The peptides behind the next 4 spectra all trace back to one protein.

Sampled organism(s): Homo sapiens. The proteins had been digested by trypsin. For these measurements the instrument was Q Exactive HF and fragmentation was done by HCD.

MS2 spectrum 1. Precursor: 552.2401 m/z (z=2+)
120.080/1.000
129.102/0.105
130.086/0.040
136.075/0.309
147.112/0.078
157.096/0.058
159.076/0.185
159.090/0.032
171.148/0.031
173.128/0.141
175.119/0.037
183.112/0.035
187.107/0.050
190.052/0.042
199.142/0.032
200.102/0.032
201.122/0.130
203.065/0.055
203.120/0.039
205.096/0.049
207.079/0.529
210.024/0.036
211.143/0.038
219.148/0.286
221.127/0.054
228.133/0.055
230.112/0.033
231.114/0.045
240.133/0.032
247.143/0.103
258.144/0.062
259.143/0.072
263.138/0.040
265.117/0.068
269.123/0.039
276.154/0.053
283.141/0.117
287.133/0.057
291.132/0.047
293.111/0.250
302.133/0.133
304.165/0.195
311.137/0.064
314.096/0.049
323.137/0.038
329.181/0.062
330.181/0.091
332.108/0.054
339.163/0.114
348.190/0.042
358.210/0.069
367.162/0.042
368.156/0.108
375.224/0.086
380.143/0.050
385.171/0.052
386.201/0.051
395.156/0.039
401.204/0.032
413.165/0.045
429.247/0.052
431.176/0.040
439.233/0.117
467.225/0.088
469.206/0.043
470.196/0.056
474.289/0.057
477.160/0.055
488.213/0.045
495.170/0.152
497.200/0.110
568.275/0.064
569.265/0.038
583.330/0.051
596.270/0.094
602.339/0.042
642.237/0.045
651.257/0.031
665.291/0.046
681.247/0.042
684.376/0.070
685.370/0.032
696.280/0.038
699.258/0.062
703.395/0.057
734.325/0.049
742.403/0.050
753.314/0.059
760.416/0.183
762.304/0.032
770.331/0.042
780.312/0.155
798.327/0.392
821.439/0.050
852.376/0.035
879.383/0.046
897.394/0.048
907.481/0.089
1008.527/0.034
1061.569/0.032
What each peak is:
| m/z | ion |
|---|---|
| 207.079 | y2 |
| 157.096 | b2 |
| 304.165 | b3 |
| 467.225 | b4 |
| 596.270 | b5 |
| 798.327 | b7 |
| 897.394 | b8 |
| 665.291 | b6-H2O |
| 780.312 | b7-H2O |
| 879.383 | b8-H2O |
| 129.102 | a2 |
| 439.233 | a4 |
| 568.275 | a5 |
| 770.331 | a7 |
| 302.133 | int(SDV) |
| 314.096 | int(ESD-H2O) |
| 332.108 | int(ESD) |
| 368.156 | int(GFY) |
| 380.143 | int(YES) |
| 431.176 | int(ESDV) |
| 495.170 | int(YESD) |
| 497.200 | int(GFYE) |
| 120.080 | imm F |
| 136.075 | imm Y |
Proposed sequence: VGFYESDVMG
Probability correct: 99%

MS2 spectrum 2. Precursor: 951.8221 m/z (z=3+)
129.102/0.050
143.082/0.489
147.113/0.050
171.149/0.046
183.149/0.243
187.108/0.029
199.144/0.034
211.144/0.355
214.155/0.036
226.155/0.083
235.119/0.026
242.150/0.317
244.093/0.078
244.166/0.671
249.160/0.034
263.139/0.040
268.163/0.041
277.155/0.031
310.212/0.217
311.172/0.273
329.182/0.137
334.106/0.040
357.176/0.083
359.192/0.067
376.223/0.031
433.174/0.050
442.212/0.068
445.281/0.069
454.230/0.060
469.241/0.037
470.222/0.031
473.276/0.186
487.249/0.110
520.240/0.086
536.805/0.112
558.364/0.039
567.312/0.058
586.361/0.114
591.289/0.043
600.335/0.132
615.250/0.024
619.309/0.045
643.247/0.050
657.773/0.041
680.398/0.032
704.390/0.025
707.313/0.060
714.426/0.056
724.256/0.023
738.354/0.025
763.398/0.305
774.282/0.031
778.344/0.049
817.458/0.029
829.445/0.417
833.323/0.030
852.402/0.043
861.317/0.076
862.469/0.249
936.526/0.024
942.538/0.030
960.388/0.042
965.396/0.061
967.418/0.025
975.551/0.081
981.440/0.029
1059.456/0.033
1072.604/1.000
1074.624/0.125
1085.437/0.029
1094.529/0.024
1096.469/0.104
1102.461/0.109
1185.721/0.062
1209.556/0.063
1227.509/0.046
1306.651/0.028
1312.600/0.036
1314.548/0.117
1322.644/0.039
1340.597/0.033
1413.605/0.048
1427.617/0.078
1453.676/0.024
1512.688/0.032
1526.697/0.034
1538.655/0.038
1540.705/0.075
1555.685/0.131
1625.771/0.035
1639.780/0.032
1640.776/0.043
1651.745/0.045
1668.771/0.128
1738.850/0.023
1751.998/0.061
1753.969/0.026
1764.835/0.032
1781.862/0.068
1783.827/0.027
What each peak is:
| m/z | ion |
|---|---|
| 147.113 | y1 |
| 244.166 | y2 |
| 359.192 | y3 |
| 487.249 | y4 |
| 600.335 | y5 |
| 763.398 | y6 |
| 862.469 | y7 |
| 975.551 | y8 |
| 1072.604 | y9 |
| 536.805 | y9++ |
| 1751.998 | y15 |
| 1306.651 | y22++ |
| 143.082 | b1 |
| 242.150 | b2 |
| 329.182 | b3 |
| 965.396 | b8 |
| 1102.461 | b9 |
| 1312.600 | b11 |
| 1555.685 | b13 |
| 778.344 | b13++ |
| 1668.771 | b14 |
| 1781.862 | b15 |
| 129.102 | y1-H2O |
| 226.155 | y2-H2O |
| 469.241 | y4-H2O |
| 470.222 | y4-NH3 |
| 936.526 | y16-NH3++ |
| 311.172 | b3-H2O |
| 442.212 | b4-H2O |
| 1085.437 | b9-NH3 |
| 1538.655 | b13-NH3 |
| 1651.745 | b14-NH3 |
| 1764.835 | b15-NH3 |
| 214.155 | a2 |
| 1640.776 | a14 |
| 183.149 | int(PL-CO) |
| 187.108 | int(VS) |
| 211.144 | int(PL) |
| 235.119 | int(HP) |
| 244.093 | int(EN) |
| 249.160 | int(YI-CO) |
| 263.139 | int(VY) |
| 277.155 | int(YI) |
| 310.212 | int(PLV) |
| 334.106 | int(SMD) |
| 357.176 | int(LNE) |
| 376.223 | int(LVY) |
| 433.174 | int(VSMD) |
| 454.230 | int(PLNE) |
| 473.276 | int(PLVY) |
| 520.240 | int(YIQD) |
| 567.312 | int(PLNEL) |
| 586.361 | int(PLVYI) |
| 680.398 | int(PLNELI) |
Proposed sequence: [+43.0058]-VVSMDENFHPLNELIPLVYIQDPK
Probability correct: 85%

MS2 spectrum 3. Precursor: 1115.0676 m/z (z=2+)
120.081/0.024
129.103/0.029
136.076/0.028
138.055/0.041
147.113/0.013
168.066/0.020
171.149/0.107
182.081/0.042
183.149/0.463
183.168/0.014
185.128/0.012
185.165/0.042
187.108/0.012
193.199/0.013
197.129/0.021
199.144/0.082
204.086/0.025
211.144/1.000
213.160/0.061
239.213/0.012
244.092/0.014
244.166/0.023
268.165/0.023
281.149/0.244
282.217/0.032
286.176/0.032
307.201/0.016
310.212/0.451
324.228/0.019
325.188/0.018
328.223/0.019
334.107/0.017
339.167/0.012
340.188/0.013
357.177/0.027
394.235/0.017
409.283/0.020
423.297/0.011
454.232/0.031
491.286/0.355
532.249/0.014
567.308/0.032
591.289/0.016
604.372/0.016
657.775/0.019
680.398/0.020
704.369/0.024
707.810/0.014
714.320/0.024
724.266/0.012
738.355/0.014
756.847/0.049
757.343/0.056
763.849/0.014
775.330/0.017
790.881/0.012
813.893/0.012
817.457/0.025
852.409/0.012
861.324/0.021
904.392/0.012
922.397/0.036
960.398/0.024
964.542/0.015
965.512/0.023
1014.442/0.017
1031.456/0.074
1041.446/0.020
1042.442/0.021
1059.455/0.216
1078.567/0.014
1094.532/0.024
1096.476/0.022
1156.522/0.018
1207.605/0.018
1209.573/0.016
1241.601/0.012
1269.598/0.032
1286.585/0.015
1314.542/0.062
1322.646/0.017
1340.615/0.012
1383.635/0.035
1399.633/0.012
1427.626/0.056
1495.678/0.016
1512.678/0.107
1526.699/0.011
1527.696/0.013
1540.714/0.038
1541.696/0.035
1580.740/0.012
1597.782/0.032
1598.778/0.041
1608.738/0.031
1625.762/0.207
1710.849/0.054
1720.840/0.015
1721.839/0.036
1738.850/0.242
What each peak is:
| m/z | ion |
|---|---|
| 182.081 | y1 |
| 281.149 | y2 |
| 394.235 | y3 |
| 491.286 | y4 |
| 604.372 | y5 |
| 199.144 | b2 |
| 286.176 | b3 |
| 775.330 | b7 |
| 922.397 | b8 |
| 1059.455 | b9 |
| 1269.598 | b11 |
| 1383.635 | b12 |
| 1512.678 | b13 |
| 756.847 | b13++ |
| 1625.762 | b14 |
| 1738.850 | b15 |
| 268.165 | b3-H2O |
| 904.392 | b8-H2O |
| 1041.446 | b9-H2O |
| 1608.738 | b14-NH3 |
| 1720.840 | b15-H2O |
| 171.149 | a2 |
| 1031.456 | a9 |
| 1241.601 | a11 |
| 1710.849 | a15 |
| 310.212 | int(PLV) |
| 324.228 | int(LIP) |
| 325.188 | int(PLN) |
| 334.107 | int(SMD) |
| 339.167 | int(LNE-H2O) |
| 357.177 | int(LNE) |
| 423.297 | int(IPLV) |
| 454.232 | int(PLNE) |
| 680.398 | int(PLNELI) |
| 120.081 | imm F |
| 136.076 | imm Y |
| 757.343 | b13++ M+1 |
| 1042.442 | b9-H2O M+1 |
Proposed sequence: VVSMDENFHPLNELIPLVY
Probability correct: 99%

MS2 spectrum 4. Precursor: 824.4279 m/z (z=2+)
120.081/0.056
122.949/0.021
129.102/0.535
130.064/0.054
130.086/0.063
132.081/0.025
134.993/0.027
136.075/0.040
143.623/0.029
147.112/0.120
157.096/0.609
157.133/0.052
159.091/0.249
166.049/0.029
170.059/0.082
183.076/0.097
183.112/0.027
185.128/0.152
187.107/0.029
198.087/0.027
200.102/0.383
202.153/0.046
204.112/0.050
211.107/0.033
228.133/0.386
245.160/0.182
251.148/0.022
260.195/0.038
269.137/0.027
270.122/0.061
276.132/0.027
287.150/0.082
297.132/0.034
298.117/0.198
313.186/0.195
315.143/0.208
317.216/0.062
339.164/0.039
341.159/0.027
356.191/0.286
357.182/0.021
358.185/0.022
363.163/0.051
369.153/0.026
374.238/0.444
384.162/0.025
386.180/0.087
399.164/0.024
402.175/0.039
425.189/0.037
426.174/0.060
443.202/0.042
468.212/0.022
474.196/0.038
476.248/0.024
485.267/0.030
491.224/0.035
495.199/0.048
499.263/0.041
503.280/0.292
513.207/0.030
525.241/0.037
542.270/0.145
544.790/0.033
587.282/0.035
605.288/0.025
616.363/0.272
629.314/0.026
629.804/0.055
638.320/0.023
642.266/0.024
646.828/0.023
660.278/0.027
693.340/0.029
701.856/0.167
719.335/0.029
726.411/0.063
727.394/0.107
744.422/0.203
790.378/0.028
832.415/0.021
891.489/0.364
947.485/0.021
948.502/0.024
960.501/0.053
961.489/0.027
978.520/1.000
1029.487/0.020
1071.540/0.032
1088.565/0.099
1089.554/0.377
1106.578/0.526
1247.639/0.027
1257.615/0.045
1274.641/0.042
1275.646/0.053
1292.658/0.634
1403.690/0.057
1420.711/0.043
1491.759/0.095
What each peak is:
| m/z | ion |
|---|---|
| 147.112 | y1 |
| 260.195 | y2 |
| 317.216 | y3 |
| 374.238 | y4 |
| 503.280 | y5 |
| 616.363 | y6 |
| 744.422 | y7 |
| 891.489 | y8 |
| 978.520 | y9 |
| 1106.578 | y10 |
| 1292.658 | y11 |
| 646.828 | y11++ |
| 1420.711 | y12 |
| 1491.759 | y13 |
| 157.096 | b1 |
| 228.133 | b2 |
| 356.191 | b3 |
| 542.270 | b4 |
| 130.086 | y1-NH3 |
| 485.267 | y5-H2O |
| 726.411 | y7-H2O |
| 727.394 | y7-NH3 |
| 960.501 | y9-H2O |
| 961.489 | y9-NH3 |
| 1088.565 | y10-H2O |
| 1089.554 | y10-NH3 |
| 544.790 | y10-H2O++ |
| 1274.641 | y11-H2O |
| 638.320 | y11-NH3++ |
| 1403.690 | y12-NH3 |
| 701.856 | y12-H2O++ |
| 339.164 | b3-NH3 |
| 525.241 | b4-NH3 |
| 129.102 | a1 |
| 200.102 | int(AQ) |
| 276.132 | int(FQ) |
| 287.150 | int(QW-CO) |
| 315.143 | int(QW) |
| 363.163 | int(QSF) |
| 384.162 | int(WQS-H2O) |
| 386.180 | int(AQW) |
| 402.175 | int(WQS) |
| 443.202 | int(QWQ) |
| 476.248 | int(SFQL) |
| 491.224 | int(QSFQ) |
| 120.081 | imm F |
| 159.091 | imm W |
| 1275.646 | y11-H2O M+1 |
Proposed sequence: [+43.0058]-IAQWQSFQLEGGLK
Probability correct: 85%

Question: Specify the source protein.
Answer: Alpha-2-macroglobulin (A2M, P01023).

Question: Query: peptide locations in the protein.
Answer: VVSMDENFHPLNELIPLVY (148-166), VVSMDENFHPLNELIPLVYIQDPK (148-171), IAQWQSFQLEGGLK (175-188), VGFYESDVMG (705-714).

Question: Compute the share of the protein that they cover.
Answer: 48 of 1474 residues; coverage 3%.